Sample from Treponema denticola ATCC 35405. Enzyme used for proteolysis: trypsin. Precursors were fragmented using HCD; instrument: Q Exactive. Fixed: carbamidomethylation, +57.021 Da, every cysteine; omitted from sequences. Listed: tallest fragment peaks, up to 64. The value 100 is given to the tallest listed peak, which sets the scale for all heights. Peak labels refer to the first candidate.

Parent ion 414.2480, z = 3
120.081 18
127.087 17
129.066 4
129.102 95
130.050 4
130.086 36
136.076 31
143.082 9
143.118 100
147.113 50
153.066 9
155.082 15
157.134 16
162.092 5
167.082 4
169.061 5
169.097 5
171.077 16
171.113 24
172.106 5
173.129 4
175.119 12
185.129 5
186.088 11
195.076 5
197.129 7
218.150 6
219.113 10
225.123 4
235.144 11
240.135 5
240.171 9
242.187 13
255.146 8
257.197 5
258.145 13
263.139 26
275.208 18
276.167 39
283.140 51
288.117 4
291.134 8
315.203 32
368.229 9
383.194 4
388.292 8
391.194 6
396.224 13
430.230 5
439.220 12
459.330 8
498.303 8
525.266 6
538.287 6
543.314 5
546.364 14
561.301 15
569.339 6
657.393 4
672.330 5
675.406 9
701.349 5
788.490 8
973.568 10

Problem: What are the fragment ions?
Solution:
| m/z | ion |
|---|---|
| 147.113 | y1 |
| 275.208 | y2 |
| 388.292 | y3 |
| 459.330 | y4 |
| 546.364 | y5 |
| 675.406 | y6 |
| 788.490 | y7 |
| 973.568 | y9 |
| 171.113 | b2 |
| 129.102 | y1-H2O |
| 130.086 | y1-NH3 |
| 257.197 | y2-H2O |
| 657.393 | y6-H2O |
| 143.118 | a2 |
| 240.171 | a3 |
| 283.140 | internal PGQ |
| 288.117 | internal ESA |
| 396.224 | internal PGQL |
| 525.266 | internal PGQLE |

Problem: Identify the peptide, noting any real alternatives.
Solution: AVPGQLESALKK
Conf.: almost certain

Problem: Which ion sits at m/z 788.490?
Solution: m/z 788.490 represents y7, namely the last 7 residues (LESALKK), charge 1+.

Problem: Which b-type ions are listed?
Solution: b2.

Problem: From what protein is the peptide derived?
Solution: Fe-hydrogenase large subunit family protein (TDE_1277, Q73N78), residues 243 to 254.

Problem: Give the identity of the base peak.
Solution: m/z 143.118 = a2; the first 2 residues (AV), charge 1+, minus CO.